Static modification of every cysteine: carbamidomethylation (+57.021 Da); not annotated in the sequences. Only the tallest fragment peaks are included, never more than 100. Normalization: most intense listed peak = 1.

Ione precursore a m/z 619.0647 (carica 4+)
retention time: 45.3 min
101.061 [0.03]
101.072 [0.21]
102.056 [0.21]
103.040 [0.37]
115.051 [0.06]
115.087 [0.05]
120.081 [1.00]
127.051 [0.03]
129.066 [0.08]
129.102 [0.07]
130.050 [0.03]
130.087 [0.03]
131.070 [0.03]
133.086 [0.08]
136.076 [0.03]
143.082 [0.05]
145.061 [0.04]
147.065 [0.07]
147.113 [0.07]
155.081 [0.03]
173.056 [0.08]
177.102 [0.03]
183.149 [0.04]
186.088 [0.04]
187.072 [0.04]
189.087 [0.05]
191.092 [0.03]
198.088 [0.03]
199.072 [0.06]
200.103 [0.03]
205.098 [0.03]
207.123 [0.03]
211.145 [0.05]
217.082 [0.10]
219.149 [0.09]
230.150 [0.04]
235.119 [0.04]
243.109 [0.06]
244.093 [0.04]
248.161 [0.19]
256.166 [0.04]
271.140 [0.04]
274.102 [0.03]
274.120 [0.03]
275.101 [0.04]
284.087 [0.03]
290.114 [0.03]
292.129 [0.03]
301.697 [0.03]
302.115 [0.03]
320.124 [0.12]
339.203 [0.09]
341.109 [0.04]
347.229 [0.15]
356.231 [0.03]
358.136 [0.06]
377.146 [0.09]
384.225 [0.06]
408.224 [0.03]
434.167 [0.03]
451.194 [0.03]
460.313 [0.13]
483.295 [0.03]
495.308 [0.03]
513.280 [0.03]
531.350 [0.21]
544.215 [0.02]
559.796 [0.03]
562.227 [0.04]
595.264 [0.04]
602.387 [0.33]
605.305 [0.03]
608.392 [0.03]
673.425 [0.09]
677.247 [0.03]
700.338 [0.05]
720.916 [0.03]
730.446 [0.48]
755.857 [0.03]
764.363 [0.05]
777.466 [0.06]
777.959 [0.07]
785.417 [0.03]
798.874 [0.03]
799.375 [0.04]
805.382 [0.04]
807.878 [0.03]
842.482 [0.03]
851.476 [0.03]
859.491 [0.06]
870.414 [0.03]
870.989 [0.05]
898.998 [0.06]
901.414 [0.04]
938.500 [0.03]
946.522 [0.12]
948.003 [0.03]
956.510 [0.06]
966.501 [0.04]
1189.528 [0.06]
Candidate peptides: {"DGFGGQDGGELRPLQSEGAAALVTK": "99%"}
Formula: C105H169N31O38
Mass error: +2.1 ppm
Matched intensity: 75%
Cleavages seen: 19 of 24
Organism: Homo sapiens
Ion assignments:
147.113 y1
248.161 y2
347.229 y3
460.313 y4
531.350 y5
602.387 y6
301.697 y6 2+
673.425 y7
730.446 y8
859.491 y9
946.522 y10
720.916 y14 2+
898.998 y18 2+
956.510 y19 2+
173.056 b2
320.124 b3
377.146 b4
434.167 b5
562.227 b6
677.247 b7
1189.528 b12
595.264 b12 2+
700.338 b14 2+
764.363 b15 2+
807.878 b16 2+
129.102 y1-H2O
130.087 y1-NH3
230.150 y2-H2O
948.003 y19-NH3 2+
302.115 b3-H2O
544.215 b6-H2O
755.857 b15-NH3 2+
798.874 b16-H2O 2+
145.061 a2
292.129 a3
115.051 int GG
115.087 int AA-CO
129.066 int GA
143.082 int AA
177.102 int GF-CO
183.149 int PL-CO
186.088 int GQ
187.072 int GE
189.087 int SE-CO
199.072 int SE-H2O
200.103 int GAA
205.098 int GF
211.145 int PL
217.082 int SE
243.109 int GGQ
244.093 int QD
256.166 int AAL
271.140 int GAAA
274.102 int SEG
339.203 int PLQ
358.136 int GGQD
101.072 imm. Q
102.056 imm. E
120.081 imm. F
799.375 b16-H2O 2+ isotope

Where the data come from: The sample comes from Homo sapiens. The sample: strain: HEK293T; medium: DMEM with 10% fetal calf serum and 2 mM glutamine; method: Q Exactive, HCD, label-free. Proteins were cut into peptides with trypsin. For these spectra the fragmentation method was HCD.